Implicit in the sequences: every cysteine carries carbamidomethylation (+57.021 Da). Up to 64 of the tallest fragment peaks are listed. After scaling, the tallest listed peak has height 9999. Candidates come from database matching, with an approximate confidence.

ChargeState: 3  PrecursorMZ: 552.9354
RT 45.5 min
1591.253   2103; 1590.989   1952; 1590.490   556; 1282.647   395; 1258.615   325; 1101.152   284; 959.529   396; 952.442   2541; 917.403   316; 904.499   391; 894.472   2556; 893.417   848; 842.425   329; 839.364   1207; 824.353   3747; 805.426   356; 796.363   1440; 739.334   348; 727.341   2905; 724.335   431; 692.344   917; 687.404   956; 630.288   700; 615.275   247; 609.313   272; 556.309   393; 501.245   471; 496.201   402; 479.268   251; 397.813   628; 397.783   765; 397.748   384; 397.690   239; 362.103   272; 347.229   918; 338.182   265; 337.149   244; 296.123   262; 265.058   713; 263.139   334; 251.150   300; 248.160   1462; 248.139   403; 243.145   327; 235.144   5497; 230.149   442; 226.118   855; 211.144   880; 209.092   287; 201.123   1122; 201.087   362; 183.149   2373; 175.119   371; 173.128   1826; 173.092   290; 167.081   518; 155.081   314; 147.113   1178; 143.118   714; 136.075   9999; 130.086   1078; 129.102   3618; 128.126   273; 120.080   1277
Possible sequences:
#1 YVAENKLDDMMVTK (confidence 0.99)
Precursor mass error: -3.3 ppm
Intensity explained: 42%
Protein's organism: Schistosoma mansoni
Neutral mass: 1655.784 Da
Stretches of unproven order: Y1-V2, A3-K6
What each peak is: 136.075 is Imm-Y | 235.144 is a2 | 129.102 is y1-H2O | 952.442 is y8 | 248.160 is y2 | 839.364 is y7 | 147.113 is y1 | 130.086 is y1-NH3 | 347.229 is y3 | 230.149 is y2-H2O | 724.335 is y6 | 263.139 is b2 | 609.313 is y5 | 362.103 is int. DDM

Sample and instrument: The sample derives from Schistosoma mansoni. Experimental condition: material: esophageal fragment of adult worm; time: adult, 45 days after mouse infection. The protein sample was treated with trypsin for digestion. The mass spectrometer used for acquisition was Q Exactive HF.